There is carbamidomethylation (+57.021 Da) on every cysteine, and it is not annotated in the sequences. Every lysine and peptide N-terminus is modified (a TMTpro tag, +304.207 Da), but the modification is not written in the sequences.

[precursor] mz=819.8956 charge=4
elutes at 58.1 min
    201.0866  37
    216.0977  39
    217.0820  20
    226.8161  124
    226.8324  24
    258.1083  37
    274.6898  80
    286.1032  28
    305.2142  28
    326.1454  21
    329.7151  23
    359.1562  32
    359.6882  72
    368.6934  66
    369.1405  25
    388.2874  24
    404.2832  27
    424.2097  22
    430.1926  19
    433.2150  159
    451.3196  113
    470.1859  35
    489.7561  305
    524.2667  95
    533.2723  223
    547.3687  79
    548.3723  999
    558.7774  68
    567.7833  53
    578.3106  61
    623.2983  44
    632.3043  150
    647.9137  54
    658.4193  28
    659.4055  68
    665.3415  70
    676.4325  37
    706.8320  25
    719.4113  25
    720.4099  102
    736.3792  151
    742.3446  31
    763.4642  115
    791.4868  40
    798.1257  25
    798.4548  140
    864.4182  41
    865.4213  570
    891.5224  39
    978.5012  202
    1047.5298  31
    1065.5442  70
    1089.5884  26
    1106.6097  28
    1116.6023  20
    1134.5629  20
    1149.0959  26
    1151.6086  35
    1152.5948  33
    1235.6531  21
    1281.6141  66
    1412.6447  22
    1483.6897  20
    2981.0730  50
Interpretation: SADSAEISSEMAAEGEATEQSQSQPK (confidence 0.99)
Modified residues: only the fixed ones; Calculated mass: 3275.5597 Da; Precursor error: -1.9 ppm; Explained intensity: 57%; Cleavages seen: 16 of 25; From protein: 2Fe-2S ferredoxin-type domain-containing protein (Bd1190, Q6MNQ1); Position in protein: 141-166; Observed mass: 3275.553 Da
Fragment ions: 201.0866: int. AE; 216.0977: int. QS; 217.0820: int. SE; 258.1083: int. EQ; 274.6898: y2^2; 305.2142: cleaved tag; 359.1562: int. TEQ; 430.1926: int. ATEQ; 451.3196: y1; 548.3723: y2; 578.3106: b3; 658.4193: y3-18; 659.4055: y3-17; 665.3415: b4; 676.4325: y3; 736.3792: b5; 763.4642: y4; 865.4213: b6; 891.5224: y5; 978.5012: b7; 1047.5298: b8-18; 1065.5442: b8; 1089.5884: y7-17; 1106.6097: y7; 1134.5629: b9-18; 1235.6531: y8; 1281.6141: b10; 1412.6447: b11; 1483.6897: b12

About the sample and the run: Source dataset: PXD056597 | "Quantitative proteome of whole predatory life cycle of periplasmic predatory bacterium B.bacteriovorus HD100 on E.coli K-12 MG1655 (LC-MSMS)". The sample originates from Bdellovibrio bacteriovorus HD100. Recorded for this sample: strain: HD100 and K-12 MG1655; material: cell pellet; genotype: wild type; medium: Ca/HEPES buffer. Enzymatic digestion was performed using trypsin. Data were collected on Orbitrap Fusion Lumos.